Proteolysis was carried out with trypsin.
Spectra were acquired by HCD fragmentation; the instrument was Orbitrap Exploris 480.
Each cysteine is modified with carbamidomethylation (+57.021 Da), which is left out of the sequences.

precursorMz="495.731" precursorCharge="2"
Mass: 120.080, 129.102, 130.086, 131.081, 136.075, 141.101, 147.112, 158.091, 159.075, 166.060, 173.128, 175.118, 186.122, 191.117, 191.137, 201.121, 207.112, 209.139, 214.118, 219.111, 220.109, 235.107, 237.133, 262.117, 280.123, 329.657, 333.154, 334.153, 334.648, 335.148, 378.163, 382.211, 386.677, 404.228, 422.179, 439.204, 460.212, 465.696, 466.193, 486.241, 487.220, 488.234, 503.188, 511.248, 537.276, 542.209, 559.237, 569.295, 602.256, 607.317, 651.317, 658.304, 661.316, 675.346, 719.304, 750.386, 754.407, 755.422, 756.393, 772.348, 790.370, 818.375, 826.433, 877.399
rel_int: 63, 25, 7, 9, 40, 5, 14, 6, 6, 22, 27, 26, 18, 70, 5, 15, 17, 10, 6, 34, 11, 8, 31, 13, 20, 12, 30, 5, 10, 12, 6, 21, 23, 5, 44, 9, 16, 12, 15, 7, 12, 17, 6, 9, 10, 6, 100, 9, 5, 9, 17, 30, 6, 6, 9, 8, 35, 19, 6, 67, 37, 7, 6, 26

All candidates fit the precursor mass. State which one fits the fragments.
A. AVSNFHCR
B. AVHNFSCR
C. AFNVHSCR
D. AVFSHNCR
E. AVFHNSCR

The answer is C, AFNVHSCR. Ion types: b and y; matched: 3 for A, 4 for B, 12 for C, 3 for D and 4 for E.

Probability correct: 0.99
Assignments: y1 = 175.118, y2 = 335.148, y3 = 422.179, y4 = 559.237, y4^2+ = 280.123, y5 = 658.304, y5^2+ = 329.657, y6 = 772.348, y6^2+ = 386.677, y7^2+ = 460.212, b2 = 219.111, b3 = 333.154, y1-NH3 = 158.091, y4-NH3 = 542.209, y6-NH3^2+ = 378.163, a2 = 191.117, precursor-NH3^2+ = 487.220, int(NV-CO) = 186.122, int(VH-CO) = 209.139, int(NV) = 214.118, int(VH) = 237.133, int(FN) = 262.117, imm F = 120.080